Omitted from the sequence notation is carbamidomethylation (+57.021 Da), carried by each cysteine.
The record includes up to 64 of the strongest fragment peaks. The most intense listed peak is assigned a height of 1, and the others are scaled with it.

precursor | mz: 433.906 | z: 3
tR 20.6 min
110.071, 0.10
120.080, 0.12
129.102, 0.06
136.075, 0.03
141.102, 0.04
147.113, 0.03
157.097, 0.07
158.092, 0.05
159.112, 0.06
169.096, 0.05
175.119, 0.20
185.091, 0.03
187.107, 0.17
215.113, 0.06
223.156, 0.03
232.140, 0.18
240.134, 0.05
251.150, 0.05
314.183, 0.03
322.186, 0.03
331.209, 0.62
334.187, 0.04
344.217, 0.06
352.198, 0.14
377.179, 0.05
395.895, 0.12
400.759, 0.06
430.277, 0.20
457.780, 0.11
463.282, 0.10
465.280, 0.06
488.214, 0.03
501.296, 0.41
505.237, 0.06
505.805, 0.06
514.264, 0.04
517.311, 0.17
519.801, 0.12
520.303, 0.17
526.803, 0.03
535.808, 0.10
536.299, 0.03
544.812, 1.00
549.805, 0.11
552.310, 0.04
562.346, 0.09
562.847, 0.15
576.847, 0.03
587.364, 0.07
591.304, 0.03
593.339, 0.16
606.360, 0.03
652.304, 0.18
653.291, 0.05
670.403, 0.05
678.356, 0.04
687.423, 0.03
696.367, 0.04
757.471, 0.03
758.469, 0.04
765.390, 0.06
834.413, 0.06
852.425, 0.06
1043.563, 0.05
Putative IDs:
1) LTHLSSGSSVVGR (99%)
Explained intensity: 31%
Bond coverage: 9 of 12
From protein: Malic enzyme (TGME49_286440, A0A125YY60)
Location: 120-132
Species: Toxoplasma gondii
Measured neutral mass: 1298.696 Da
Matched peaks: immonium H = 110.071, y1-NH3 = 158.092, y1 = 175.119, y2-NH3 = 215.113, y2 = 232.140, y3-NH3 = 314.183, y3 = 331.209, b3-H2O = 334.187, b3 = 352.198, y4 = 430.277, b4 = 465.280, y5 = 517.311, b5 = 552.310, b7-H2O = 678.356, b7 = 696.367, b8-H2O = 765.390, b9-H2O = 852.425

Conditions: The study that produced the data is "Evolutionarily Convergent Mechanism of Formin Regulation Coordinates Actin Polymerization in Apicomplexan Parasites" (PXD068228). The sample material stems from Toxoplasma gondii ME49. The study asks how formin 1 (FRM1) in Toxoplasma gondii is positioned at the parasite apex and regulated during the switch from intracellular replication to motility. Proteins bound to beads, likely co-purifying with FRM1, were identified by mass spectrometry; this revealed a complex with a protein methyltransferase. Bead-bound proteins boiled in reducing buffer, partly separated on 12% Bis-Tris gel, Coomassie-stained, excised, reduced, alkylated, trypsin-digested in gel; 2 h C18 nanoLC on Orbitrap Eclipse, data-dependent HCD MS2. Sample conditions: strain: ME49; extract: in-gel tryptic digest. Proteolytic enzyme: trypsin. Mass spectrometer: Orbitrap Eclipse.